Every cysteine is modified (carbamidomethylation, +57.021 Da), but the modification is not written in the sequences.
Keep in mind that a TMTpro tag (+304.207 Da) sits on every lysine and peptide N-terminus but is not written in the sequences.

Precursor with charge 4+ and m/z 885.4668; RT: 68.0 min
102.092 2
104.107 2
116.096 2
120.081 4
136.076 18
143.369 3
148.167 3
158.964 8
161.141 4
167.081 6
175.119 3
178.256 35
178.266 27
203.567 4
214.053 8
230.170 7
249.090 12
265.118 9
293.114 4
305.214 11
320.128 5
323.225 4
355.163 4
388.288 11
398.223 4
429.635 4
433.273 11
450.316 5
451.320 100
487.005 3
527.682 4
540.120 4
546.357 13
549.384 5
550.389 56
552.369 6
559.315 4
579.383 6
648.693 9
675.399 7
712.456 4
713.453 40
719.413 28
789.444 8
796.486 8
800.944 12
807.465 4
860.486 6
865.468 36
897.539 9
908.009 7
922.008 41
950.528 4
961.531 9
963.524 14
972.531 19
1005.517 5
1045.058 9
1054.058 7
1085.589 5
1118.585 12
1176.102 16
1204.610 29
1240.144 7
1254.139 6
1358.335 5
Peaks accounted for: 136.076 -> Y immonium | 249.090 -> internal TM[+15.9949] | 265.118 -> internal TY | 293.114 -> internal YE | 305.214 -> whole tag | 320.128 -> internal ATM[+15.9949] | 433.273 -> b1+ | 451.320 -> y1+ | 546.357 -> b2+ | 550.389 -> y2+ | 675.399 -> b3+ | 713.453 -> y3+ | 719.413 -> b7++ | 789.444 -> b4+ | 796.486 -> y4-CH4SO+ | 800.944 -> b8++ | 860.486 -> y4+ | 865.468 -> b9++ | 897.539 -> y5-CH4SO+ | 922.008 -> b10++ | 961.531 -> y5+ | 963.524 -> b11-H2O++ | 972.531 -> b11++ | 1005.517 -> b6+ | 1045.058 -> b12-H2O++ | 1054.058 -> b12++ | 1118.585 -> b13++ | 1176.102 -> b14++ | 1204.610 -> b15++ | 1254.139 -> b16++
Suggested sequence: QLENSEKYEITYEDGVATM[+15.9949]YVK (prob. 99%)
Theoretical neutral mass: 3537.8371 Da
Precursor mass error: +0.3 ppm
Cleavages seen: 20 of 21
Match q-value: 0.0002
Protein's organism: Mus musculus
Neutral mass: 3537.838 Da

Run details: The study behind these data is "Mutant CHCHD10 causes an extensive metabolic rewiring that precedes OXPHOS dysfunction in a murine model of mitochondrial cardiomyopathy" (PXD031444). This sample is of Mus musculus origin. The sample: material: heart. Peptides were produced with trypsin as the protease. The peptide ions were fragmented by HCD; the mass spectrometer was Orbitrap Fusion Lumos.